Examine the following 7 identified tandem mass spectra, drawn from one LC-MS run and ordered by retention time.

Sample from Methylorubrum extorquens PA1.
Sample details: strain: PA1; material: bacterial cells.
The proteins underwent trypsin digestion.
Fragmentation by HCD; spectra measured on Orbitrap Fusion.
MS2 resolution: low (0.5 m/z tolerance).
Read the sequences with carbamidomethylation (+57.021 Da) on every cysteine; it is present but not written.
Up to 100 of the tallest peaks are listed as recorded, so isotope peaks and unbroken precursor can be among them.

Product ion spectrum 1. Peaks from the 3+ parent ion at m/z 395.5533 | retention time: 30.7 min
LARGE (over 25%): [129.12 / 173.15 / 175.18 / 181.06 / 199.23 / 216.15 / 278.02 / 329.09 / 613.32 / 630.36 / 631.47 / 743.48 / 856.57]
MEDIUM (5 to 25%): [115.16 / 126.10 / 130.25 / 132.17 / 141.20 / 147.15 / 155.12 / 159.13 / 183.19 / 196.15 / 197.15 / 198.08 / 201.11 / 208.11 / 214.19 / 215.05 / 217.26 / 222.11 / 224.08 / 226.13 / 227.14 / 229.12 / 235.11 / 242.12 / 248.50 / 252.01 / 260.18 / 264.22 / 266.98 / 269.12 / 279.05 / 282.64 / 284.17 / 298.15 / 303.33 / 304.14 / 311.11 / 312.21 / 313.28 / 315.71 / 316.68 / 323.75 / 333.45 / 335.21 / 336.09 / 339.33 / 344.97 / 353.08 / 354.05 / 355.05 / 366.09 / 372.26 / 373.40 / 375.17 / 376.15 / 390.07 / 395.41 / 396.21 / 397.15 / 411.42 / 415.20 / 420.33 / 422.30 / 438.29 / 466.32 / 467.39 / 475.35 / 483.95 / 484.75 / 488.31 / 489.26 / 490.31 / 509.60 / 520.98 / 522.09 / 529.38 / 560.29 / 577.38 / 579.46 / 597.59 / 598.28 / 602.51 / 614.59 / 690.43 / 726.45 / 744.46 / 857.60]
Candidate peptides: {"LSQLLTNHMK": 0.99}
Molecular formula: C51H89N15O15S
Explained intensity: 29%
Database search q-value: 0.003
Neutral mass: 1183.638 Da
Annotated peaks: y1-H2O at 129.12; y1 at 147.15; a2 at 173.15; b2-H2O at 183.19; b2 at 201.11; y2-H2O at 260.18; y2 or b5++ at 278.02; y5++ at 315.71; y6++ at 372.26; y3 at 415.20; y4 at 529.38; y5 at 630.36; y5 isotope at 631.47; y6-NH3 at 726.45; y6 at 743.48; y6 isotope at 744.46; y7 at 856.57; y7 isotope at 857.60

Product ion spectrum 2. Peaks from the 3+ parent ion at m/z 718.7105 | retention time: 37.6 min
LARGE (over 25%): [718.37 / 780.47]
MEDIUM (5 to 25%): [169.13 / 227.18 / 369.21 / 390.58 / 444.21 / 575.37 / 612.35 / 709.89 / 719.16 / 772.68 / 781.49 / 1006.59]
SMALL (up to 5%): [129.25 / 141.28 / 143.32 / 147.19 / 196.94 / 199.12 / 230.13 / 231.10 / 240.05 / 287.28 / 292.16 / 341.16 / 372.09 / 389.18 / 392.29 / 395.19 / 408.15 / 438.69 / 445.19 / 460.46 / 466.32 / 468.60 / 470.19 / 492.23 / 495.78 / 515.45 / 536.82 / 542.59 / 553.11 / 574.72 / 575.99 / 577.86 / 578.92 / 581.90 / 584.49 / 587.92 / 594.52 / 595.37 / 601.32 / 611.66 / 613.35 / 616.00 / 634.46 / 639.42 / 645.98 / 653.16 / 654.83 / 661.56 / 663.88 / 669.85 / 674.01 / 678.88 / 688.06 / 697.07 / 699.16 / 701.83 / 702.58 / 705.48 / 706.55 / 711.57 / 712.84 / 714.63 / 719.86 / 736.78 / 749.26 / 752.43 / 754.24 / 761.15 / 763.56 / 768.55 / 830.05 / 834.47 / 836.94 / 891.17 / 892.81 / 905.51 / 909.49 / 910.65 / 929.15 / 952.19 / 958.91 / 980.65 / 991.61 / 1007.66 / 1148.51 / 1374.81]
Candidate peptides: {"RIEAAAPAPEPAAEPAPAPEAK": 0.99}
Molecular formula: C95H152N26O31
Explained intensity: 23%
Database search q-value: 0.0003
Neutral mass: 2153.110 Da
Annotated peaks: y1 at 147.19; y4 at 444.21; y5 at 515.45; y12++ at 574.72; b12++ at 587.92; y6 or b6 at 612.35; y13++ at 639.42; y15-H2O++ at 714.63; a8 at 752.43; y8 or b8 at 780.47; y9 at 909.49; y10 at 980.65; b10 at 1006.59; b10 isotope at 1007.66; y12 at 1148.51

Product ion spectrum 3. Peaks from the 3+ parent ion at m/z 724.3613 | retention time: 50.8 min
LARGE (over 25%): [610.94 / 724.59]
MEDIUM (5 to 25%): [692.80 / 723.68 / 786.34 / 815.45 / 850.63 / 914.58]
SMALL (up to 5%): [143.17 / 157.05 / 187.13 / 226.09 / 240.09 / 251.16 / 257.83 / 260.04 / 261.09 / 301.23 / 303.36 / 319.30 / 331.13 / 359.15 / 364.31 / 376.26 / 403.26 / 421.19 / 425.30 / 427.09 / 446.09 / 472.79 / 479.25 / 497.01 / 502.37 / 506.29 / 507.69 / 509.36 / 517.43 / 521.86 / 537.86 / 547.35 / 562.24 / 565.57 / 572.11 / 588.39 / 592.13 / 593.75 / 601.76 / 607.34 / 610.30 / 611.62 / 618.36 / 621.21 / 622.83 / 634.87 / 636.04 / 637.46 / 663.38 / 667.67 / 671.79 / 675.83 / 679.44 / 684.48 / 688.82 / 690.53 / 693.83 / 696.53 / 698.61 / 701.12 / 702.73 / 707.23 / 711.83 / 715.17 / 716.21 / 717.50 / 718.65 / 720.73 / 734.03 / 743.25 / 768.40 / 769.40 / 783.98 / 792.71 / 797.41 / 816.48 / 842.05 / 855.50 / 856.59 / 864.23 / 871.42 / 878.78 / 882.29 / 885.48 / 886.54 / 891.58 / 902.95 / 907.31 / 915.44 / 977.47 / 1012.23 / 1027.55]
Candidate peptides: {"SGDVIESVNGAPVNDARDLSR": 0.90}
Molecular formula: C88H147N29O35
Explained intensity: 16%
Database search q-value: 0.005
Neutral mass: 2170.062 Da
Annotated peaks: b3 at 260.04; b4 at 359.15; y13++ at 692.80; y6 at 717.50; precursor-H2O+++ at 718.65; y15++ at 786.34; y7-NH3 at 815.45; y7-NH3 isotope at 816.48; y16++ at 850.63; y17++ at 907.31

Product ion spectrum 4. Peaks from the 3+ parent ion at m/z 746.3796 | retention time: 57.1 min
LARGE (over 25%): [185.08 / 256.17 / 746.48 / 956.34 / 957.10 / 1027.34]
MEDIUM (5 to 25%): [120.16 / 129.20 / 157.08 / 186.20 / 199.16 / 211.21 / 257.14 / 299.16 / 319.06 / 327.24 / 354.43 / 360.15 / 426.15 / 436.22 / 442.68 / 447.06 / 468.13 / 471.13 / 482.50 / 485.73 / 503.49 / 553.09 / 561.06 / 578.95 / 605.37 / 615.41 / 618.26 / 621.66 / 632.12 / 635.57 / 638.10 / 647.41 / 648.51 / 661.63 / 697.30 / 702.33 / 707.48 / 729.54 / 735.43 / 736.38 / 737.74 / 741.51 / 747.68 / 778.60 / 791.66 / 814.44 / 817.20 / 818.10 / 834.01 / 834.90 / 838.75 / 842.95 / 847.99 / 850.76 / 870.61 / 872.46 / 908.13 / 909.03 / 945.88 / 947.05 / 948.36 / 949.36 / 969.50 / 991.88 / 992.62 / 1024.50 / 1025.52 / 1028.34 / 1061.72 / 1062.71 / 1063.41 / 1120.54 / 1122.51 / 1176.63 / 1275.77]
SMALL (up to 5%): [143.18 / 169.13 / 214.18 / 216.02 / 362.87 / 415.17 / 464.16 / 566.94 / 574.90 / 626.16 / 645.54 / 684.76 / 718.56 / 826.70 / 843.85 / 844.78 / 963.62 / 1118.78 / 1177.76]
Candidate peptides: {"LAAAPEQSGHVDLMDAQTALAK": 0.99}
Molecular formula: C95H157N27O33S
Explained intensity: 39%
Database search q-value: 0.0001
Neutral mass: 2236.117 Da
Annotated peaks: a2 at 157.08; b2 at 185.08; b3 at 256.17; a4 at 299.16; b4 at 327.24; y18+++ or y12++ at 638.10; b13++ at 645.54; y19+++ at 661.63; y7 at 702.33; y14++ at 735.43; y16-H2O++ at 834.01; y16++ at 842.95; y9 at 948.36; y18++ at 956.34; y19++ at 991.88; y20++ at 1027.34; y21++ at 1062.71; y11 or b12 at 1176.63; y12 at 1275.77

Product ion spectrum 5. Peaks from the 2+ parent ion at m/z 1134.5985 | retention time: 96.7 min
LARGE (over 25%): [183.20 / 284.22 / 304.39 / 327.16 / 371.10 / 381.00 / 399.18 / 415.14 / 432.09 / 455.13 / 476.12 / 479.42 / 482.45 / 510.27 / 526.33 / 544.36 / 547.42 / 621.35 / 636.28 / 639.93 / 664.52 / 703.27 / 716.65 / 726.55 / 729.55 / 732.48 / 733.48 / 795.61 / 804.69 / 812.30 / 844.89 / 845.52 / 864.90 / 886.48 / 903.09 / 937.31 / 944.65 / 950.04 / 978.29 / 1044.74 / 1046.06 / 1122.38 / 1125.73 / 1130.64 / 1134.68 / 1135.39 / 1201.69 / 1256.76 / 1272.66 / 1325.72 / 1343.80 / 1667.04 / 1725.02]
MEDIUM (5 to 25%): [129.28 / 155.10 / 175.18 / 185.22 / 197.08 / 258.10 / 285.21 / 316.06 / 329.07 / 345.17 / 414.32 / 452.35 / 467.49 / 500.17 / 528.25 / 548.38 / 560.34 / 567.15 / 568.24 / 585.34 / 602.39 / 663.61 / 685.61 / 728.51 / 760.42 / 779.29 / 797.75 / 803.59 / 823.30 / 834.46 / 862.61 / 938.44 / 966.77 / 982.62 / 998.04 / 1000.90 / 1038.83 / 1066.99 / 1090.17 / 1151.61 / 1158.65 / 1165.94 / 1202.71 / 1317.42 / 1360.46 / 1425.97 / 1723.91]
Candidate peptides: {"QSSEIGPLLAAAGEVIGQANQSK": 0.99}
Molecular formula: C96H162N28O35
Explained intensity: 33%
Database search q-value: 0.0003
Neutral mass: 2267.182 Da
Annotated peaks: y3-NH3 at 345.17; b4-H2O at 414.32; b4-NH3 at 415.14; b4 at 432.09; y4 at 476.12; b5-NH3 at 528.25; y5 at 547.42; b6-NH3 at 585.34; b6 at 602.39; y14-H2O++ at 663.61; y7 at 732.48; y7 isotope at 733.48; b8 at 812.30; y17++ at 834.46; y8 at 845.52; y18++ at 862.61; y9 at 944.65; precursor-H2O++ at 1125.73; y11 at 1130.64; y12 at 1201.69; y12 isotope at 1202.71; y13 at 1272.66; y14 at 1343.80; y17 at 1667.04; y18 at 1723.91

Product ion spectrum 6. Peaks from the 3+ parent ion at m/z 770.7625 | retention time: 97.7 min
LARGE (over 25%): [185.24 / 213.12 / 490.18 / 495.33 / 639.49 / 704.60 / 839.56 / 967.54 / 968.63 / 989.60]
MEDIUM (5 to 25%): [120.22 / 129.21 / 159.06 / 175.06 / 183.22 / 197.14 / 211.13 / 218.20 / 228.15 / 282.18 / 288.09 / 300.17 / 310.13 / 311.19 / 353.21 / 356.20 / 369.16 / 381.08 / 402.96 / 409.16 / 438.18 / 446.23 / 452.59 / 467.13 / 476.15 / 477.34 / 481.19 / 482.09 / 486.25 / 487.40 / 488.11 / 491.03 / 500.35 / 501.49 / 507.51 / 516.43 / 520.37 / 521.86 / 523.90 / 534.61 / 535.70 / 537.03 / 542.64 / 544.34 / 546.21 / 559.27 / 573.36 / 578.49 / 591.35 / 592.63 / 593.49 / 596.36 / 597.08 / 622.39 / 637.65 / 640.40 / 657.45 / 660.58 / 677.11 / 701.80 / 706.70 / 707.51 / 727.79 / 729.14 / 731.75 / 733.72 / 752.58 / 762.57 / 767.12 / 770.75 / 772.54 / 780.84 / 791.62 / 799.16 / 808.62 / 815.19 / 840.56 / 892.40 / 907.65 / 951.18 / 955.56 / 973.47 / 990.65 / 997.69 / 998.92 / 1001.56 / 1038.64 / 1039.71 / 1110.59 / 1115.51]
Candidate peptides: {"VLSVFSTVASPIAAGASIYTVTR": 0.99}
Molecular formula: C105H172N26O32
Explained intensity: 22%
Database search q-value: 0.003
Neutral mass: 2309.266 Da
Annotated peaks: immonium F at 120.22; y1 at 175.06; a2 at 185.24; b2 at 213.12; b3 at 300.17; y4 at 476.15; y5 at 639.49; y5 isotope at 640.40; y13++ at 660.58; y6 at 752.58; y7 or y17++ at 839.56; y9 at 967.54; b20++ at 968.63; y10 at 1038.64

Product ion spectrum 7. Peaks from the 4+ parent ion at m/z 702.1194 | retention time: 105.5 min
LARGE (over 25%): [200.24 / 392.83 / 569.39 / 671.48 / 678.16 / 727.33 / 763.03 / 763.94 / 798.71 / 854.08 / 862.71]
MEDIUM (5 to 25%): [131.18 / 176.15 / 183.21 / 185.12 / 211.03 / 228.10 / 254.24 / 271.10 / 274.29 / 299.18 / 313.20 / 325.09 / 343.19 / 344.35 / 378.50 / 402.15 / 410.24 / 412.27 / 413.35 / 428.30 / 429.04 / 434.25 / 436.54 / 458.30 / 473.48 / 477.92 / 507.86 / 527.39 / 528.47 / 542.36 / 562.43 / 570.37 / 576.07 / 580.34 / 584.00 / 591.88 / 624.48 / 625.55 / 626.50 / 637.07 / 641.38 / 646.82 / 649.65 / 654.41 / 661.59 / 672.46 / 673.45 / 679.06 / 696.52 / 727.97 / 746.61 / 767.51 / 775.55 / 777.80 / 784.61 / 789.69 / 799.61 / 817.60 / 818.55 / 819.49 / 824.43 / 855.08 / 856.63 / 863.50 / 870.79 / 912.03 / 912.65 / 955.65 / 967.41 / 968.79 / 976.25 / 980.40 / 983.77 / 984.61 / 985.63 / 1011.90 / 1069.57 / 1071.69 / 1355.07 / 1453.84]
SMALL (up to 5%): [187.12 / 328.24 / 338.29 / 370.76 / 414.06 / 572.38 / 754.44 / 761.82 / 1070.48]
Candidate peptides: {"LCALNVLAQVQAAVGDLDHGVVQCVR": 0.99}
Molecular formula: C119H201N37O37S2
Explained intensity: 50%
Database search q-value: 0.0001
Neutral mass: 2804.448 Da
Annotated peaks: y2 or b2 at 274.29; b7++ at 392.83; y3 at 434.25; b4 at 458.30; y8++ at 477.92; y4 at 562.43; b5 at 572.38; y10++ at 591.88; y11++ at 649.65; b6-NH3 at 654.41; y5 at 661.59; b6 at 671.48; b6 isotope at 672.46; y12++ at 678.16; y13++ at 727.33; y14++ at 763.03; b7-NH3 at 767.51; b7 at 784.61; y15-H2O++ at 789.69; y15++ at 798.71; y7 at 817.60; y7 isotope at 818.55; y16++ at 862.71; y17++ at 912.03; a9 at 955.65; y18++ at 976.25; b9 at 983.77; b9 isotope at 984.61; y19++ at 1011.90; y9 at 1069.57; y9 isotope at 1070.48; y13 at 1453.84